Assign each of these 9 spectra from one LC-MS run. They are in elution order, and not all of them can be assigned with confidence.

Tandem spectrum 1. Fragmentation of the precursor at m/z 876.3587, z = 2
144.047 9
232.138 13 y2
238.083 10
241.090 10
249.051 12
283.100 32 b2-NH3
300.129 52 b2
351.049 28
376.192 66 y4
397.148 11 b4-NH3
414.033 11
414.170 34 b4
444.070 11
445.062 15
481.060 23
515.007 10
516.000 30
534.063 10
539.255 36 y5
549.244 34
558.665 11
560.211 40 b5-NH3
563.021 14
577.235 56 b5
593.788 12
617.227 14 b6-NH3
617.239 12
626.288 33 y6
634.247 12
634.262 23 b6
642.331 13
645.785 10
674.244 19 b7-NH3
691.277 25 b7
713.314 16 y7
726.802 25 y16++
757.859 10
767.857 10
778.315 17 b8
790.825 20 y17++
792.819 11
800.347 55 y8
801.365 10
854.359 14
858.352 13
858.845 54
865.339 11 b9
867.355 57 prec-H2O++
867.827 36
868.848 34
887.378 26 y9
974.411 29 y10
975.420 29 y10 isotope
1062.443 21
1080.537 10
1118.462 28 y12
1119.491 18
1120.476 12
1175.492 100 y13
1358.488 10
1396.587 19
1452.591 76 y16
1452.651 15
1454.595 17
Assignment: [Carbamidomethyl]-NQGGYGGSSSSSSYGSGR
P(correct): 0.40
Other candidates: another sequence or form (0.60)
Precursor neutral mass: 1750.703 Da

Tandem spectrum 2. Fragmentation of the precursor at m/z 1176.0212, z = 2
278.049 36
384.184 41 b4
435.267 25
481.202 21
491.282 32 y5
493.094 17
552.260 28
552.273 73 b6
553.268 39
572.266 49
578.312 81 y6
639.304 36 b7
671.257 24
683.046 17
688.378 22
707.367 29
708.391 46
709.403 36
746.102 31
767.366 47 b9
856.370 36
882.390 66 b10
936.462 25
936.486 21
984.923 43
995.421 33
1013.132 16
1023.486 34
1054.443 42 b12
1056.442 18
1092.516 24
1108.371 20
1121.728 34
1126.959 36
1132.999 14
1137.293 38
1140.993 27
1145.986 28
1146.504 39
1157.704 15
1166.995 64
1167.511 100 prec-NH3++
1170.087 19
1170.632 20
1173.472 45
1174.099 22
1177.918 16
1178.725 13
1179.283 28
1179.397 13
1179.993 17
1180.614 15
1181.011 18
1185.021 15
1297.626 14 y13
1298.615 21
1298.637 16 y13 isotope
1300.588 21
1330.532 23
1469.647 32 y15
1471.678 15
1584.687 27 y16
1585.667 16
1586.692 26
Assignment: APNTPASGAN[Deamidated]GDGSMSQTQSGSTVK
P(correct): 0.50
Other candidates: APNTPASGANGDGSMSQTQ[Deamidated]SGSTVK (0.30); APNTPASGANGDGSMSQ[Deamidated]TQSGSTVK (0.05)
These differ only in where the modification sits.
Precursor neutral mass: 2350.028 Da

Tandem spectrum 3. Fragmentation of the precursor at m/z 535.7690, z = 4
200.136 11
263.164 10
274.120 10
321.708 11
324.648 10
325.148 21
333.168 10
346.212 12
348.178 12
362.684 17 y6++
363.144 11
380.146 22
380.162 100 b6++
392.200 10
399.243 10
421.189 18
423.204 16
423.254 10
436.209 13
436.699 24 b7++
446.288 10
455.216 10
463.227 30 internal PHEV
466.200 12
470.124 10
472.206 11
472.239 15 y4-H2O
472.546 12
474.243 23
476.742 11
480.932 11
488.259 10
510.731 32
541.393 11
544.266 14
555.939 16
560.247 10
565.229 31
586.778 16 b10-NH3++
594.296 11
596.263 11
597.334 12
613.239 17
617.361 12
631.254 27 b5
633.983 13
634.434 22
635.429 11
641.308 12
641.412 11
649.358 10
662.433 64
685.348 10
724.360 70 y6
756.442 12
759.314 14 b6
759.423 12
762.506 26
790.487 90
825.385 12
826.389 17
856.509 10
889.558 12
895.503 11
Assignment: [Carbamidomethyl]-HPDSHQLFIGNLPHEVDK
P(correct): 0.25
Other candidates: HPDSH[Carbamidomethyl]QLFIGNLPHEVDK (0.05); H[Carbamidomethyl]PDSHQLFIGNLPHEVDK (0.05); another sequence or form (0.65)
These differ only in where the modification sits.
Precursor neutral mass: 2139.047 Da

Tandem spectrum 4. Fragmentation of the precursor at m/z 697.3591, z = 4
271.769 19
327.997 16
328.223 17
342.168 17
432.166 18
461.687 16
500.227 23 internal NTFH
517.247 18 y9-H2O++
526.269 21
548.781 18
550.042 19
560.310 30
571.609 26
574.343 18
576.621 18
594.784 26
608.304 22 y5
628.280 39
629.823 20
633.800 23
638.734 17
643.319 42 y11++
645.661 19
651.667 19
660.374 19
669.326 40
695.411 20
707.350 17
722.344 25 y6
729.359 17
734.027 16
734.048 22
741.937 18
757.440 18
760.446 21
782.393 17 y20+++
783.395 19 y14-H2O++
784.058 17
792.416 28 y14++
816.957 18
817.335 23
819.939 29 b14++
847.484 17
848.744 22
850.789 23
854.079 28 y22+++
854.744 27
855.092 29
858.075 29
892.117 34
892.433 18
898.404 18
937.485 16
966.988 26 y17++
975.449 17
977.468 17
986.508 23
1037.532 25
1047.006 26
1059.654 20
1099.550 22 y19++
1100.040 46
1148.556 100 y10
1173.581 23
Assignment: IINTFHQYSVKLGHPDTLNQGEFK
P(correct): 0.85
Other candidates: another sequence or form (0.15)
Mods: none
Precursor mass error: -4.1 ppm
Intensity explained: 26%
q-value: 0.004
Precursor neutral mass: 2785.407 Da

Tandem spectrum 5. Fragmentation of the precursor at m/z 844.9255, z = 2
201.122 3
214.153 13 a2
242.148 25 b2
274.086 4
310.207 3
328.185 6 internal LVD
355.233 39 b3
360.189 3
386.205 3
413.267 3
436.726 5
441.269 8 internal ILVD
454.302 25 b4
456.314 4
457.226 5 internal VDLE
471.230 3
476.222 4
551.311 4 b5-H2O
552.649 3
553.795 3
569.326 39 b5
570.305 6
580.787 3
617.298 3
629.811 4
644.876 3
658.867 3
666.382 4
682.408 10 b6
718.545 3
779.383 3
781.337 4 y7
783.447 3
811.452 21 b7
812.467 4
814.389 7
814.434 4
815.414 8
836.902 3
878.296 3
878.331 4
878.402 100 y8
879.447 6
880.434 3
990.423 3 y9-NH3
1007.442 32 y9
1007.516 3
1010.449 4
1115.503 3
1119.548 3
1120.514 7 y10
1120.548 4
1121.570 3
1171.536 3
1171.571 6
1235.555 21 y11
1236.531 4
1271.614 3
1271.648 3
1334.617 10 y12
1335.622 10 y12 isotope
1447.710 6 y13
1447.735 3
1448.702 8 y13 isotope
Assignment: [Carbamidomethyl]-AILVDLEPGTM[Oxidation]DSVR
P(correct): 0.75
Other candidates: another sequence or form (0.25)
Precursor neutral mass: 1687.836 Da

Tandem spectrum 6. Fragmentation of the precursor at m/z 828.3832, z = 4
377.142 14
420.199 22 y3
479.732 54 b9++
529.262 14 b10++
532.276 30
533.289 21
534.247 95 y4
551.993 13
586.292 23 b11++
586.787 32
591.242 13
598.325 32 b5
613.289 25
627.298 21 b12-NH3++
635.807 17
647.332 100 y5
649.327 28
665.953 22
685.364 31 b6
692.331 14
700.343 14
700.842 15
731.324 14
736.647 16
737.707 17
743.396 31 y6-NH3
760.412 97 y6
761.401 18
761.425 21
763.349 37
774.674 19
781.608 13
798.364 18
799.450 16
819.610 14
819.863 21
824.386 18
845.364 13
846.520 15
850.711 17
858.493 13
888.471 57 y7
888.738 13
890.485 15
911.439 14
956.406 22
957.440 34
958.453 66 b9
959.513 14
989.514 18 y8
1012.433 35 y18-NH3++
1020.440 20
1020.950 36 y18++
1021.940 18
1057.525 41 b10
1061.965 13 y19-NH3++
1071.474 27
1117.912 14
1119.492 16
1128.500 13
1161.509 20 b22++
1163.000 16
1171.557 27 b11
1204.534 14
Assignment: DLRNVSTGDVNVEM[Oxidation]NAAPGVDLTQLLNNMR and a calcium ion in place of two protons (+37.947 Da), position not fixed by the fragments
P(correct): 0.40
Other candidates: another sequence or form (0.60)
Precursor neutral mass: 3309.504 Da

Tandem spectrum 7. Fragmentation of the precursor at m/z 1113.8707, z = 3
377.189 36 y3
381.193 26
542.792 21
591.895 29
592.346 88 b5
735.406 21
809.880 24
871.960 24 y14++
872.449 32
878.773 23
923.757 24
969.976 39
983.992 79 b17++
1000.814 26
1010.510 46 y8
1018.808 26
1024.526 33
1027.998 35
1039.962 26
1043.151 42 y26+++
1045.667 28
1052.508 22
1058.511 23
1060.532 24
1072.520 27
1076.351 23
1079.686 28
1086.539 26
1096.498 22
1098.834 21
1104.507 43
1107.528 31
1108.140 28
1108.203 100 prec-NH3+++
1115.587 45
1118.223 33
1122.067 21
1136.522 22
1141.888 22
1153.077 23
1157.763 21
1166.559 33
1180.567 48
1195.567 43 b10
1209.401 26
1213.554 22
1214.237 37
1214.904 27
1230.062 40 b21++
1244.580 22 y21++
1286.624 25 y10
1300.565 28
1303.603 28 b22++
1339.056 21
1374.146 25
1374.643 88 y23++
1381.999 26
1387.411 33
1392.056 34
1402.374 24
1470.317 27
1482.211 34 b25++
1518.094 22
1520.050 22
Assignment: VIEHIMEDLDTN[Deamidated]ADKQLSFEEFIMLMAR
P(correct): 0.35
Other candidates: VIEHIMEDLDTNADKQ[Deamidated]LSFEEFIMLMAR (0.30); another sequence or form (0.35)
These differ only in where the modification sits.
Precursor neutral mass: 3338.590 Da

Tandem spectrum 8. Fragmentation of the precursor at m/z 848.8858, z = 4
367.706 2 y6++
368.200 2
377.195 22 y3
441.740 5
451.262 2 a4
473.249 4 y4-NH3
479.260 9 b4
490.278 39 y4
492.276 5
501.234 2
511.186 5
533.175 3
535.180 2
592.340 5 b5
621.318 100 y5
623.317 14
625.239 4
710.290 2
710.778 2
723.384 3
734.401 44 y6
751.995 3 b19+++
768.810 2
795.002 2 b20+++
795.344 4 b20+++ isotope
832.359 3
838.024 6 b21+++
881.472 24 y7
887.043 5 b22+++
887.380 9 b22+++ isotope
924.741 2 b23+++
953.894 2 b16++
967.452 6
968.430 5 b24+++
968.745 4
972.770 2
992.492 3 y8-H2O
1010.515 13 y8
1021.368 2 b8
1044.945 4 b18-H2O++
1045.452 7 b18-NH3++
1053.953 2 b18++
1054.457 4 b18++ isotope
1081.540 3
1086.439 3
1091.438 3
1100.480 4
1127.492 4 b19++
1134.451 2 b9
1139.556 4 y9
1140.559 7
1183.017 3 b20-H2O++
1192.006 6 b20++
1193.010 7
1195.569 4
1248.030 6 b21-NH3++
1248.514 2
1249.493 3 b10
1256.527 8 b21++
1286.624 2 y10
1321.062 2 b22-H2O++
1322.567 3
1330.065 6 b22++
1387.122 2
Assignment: VIEHIM[Oxidation]EDLDTNADKQLSFEEFIMLMAR with a calcium ion in place of two protons (+37.947 Da) (unlocalised)
P(correct): 0.40
Other candidates: another sequence or form (0.60)
Precursor neutral mass: 3391.514 Da

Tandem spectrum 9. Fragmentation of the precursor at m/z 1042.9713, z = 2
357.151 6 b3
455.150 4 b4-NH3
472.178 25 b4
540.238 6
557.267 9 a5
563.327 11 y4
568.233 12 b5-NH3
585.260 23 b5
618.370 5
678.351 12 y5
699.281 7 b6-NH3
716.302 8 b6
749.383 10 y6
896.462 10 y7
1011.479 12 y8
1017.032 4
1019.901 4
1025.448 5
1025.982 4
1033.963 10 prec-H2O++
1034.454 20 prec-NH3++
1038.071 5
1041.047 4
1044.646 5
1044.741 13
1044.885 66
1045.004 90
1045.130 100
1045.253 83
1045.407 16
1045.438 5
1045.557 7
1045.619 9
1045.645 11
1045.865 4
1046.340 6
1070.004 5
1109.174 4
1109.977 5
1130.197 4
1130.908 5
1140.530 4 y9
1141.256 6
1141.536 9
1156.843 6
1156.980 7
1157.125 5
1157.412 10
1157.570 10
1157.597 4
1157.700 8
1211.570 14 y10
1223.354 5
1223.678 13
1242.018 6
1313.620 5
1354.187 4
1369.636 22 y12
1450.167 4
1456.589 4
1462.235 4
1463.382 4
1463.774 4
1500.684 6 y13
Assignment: [Carbamidomethyl]-GQNDLMGTAEDFADQFLR
P(correct): 0.65
Other candidates: another sequence or form (0.35)
Precursor neutral mass: 2083.928 Da

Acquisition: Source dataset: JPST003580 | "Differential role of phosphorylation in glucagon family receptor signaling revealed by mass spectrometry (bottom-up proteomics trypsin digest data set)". Species: Homo sapiens. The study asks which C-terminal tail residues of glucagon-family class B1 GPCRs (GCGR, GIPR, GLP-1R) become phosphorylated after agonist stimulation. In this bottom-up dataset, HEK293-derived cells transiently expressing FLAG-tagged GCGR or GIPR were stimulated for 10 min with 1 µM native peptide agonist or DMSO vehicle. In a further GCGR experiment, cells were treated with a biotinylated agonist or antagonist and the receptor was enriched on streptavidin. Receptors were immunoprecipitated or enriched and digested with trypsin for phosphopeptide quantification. Digestion was done with trypsin.